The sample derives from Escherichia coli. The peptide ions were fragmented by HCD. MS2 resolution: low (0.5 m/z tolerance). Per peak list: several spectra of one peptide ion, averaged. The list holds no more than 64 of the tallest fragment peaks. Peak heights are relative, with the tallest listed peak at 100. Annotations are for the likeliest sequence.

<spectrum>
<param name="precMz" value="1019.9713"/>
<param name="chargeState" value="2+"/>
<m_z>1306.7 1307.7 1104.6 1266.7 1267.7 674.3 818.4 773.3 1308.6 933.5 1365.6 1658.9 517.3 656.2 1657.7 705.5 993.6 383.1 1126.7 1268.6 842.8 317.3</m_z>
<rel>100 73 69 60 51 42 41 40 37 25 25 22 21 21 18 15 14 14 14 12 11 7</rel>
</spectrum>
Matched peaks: 705.5 (y7); 818.4 (y8 +I); 933.5 (y9 +D); 1266.7 (y12 +YGL); 1365.6 (y13 +V); 1657.7 (y15 +YE); 674.3 (b5); 773.3 (b6 +V); 993.6 (b8 +YG); 656.2 (b5-H2O); 517.3 (a4); 1267.7 (y12 M+1); 1658.9 (y15 M+1)
Best match: EDHYEVYGLDIGSDAISR (confidence 0.90)
Calculated mass: 2037.9280 Da; Matched intensity: 54%; Protein match: Bifunctional polymyxin resistance protein ArnA (arnA, P77398); Position in protein: 338-355; Order taken from the database: E1-H3, Y4-E5, Y7-G8, G12-R18